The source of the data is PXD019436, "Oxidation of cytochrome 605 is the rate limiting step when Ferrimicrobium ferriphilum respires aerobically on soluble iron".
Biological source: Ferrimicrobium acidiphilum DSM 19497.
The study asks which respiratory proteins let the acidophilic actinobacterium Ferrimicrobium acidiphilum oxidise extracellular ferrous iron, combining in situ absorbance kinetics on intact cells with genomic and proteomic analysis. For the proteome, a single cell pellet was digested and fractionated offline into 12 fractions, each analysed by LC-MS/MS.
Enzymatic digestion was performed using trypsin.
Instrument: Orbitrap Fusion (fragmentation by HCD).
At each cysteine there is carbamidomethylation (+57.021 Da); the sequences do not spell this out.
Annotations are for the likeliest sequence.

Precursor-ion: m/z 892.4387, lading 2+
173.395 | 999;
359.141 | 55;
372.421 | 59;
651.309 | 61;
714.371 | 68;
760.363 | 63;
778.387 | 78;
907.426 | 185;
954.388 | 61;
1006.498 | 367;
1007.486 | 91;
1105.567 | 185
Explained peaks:
760.363: y7
778.387: b7
907.426: y8
1006.498: y9
1105.567: y10
Proposed sequence: GVFDM[Oxidation]LVVFDDANAVR - highly likely
Modifications: oxidation on M5
Calculated mass: 1782.8611 Da
Precursor error: +1.0 ppm
Intensity explained: 39%
Cleavages seen: 4 of 15
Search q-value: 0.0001
Protein match: Putative isomerase YddE (yddE, A0A0D8FVF8)
Location: 137-152
Protein's organism: Ferrimicrobium acidiphilum
Residues the ladder does not order: G1-L6, D10-R16